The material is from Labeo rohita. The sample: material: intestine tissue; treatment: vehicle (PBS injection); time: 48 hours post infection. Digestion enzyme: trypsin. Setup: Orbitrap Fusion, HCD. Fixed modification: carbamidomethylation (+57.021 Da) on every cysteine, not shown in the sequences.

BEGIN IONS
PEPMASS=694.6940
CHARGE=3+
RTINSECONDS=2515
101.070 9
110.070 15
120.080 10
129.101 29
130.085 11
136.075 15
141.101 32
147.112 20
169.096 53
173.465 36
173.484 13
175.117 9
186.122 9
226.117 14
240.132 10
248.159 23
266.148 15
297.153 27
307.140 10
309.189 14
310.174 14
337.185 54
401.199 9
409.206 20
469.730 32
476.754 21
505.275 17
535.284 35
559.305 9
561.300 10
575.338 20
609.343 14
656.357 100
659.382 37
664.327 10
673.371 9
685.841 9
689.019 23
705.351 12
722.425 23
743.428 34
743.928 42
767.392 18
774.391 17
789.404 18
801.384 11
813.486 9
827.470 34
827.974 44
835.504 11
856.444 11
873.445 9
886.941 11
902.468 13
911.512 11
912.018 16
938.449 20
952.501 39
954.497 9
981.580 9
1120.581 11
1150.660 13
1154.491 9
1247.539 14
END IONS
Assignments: y1 at 147.112 | y2 at 310.174 | y4 at 535.284 | y5 at 664.327 | y6 at 801.384 | y6 2+ at 401.199 | y10 at 1247.539 | b5 at 609.343 | b6 at 722.425 | b7 at 835.504 | b13 2+ at 774.391 | b15 2+ at 886.941 | y1-H2O at 129.101 | y1-NH3 at 130.085 | p-NH3 3+ at 689.019 | imm(Q) at 101.070 | imm(H) at 110.070 | imm(Y) at 136.075
First choice: LNRPQIITDETHEPQYK
Probability correct: 0.99
Other candidates: none close
Molecular formula: C91H144N26O30
Mass error: +2.9 ppm
Bonds covered: 8 of 16
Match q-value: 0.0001